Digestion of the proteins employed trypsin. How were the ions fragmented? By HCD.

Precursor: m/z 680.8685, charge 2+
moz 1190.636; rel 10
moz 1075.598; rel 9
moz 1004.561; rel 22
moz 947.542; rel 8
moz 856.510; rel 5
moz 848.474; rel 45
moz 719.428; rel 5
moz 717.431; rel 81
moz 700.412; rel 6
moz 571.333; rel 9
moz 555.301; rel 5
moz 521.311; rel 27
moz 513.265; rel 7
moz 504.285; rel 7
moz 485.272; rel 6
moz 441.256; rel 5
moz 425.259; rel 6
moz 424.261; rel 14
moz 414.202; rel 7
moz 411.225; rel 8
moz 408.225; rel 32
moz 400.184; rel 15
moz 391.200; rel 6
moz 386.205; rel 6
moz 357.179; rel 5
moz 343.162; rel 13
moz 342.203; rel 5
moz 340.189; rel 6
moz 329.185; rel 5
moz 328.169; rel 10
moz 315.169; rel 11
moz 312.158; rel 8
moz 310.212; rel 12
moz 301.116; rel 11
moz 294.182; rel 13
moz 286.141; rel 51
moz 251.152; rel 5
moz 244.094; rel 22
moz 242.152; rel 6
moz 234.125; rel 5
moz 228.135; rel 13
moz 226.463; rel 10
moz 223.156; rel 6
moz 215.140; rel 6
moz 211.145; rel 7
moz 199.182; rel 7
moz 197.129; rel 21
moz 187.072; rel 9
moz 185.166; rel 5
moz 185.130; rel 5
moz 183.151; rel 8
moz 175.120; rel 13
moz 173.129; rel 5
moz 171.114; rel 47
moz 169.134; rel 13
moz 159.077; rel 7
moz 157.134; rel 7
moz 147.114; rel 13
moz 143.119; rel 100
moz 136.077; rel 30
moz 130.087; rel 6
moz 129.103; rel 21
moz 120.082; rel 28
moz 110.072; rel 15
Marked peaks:
147.114: y1
294.182: y2
408.225: y3
521.311: y4
717.431: y6
848.474: y7
947.542: y8
1004.561: y9
1075.598: y10
1190.636: y11
171.114: b2
286.141: b3
357.179: b4
414.202: b5
513.265: b6
129.103: y1-H2O
130.087: y1-NH3
391.200: y3-NH3
504.285: y4-NH3
700.412: y6-NH3
143.119: a2
329.185: a4
386.205: a5
485.272: a6
159.077: DA-CO internal
169.134: PV-CO internal
187.072: DA internal
197.129: PV internal
228.135: IN internal
244.094: DAG internal
310.212: PVI internal
328.169: VMP internal
343.162: DAGV internal
441.256: MPVI internal
120.082: immonium F
Shortlist:
* GIDAGVMPVINFK (very high, 99%)
Formula: C62H101N15O17S; Monoisotopic mass: 1359.7221 Da; Error: +0.3 ppm; Intensity explained: 74%; Residues the ladder does not order: G1-I2, P8-V9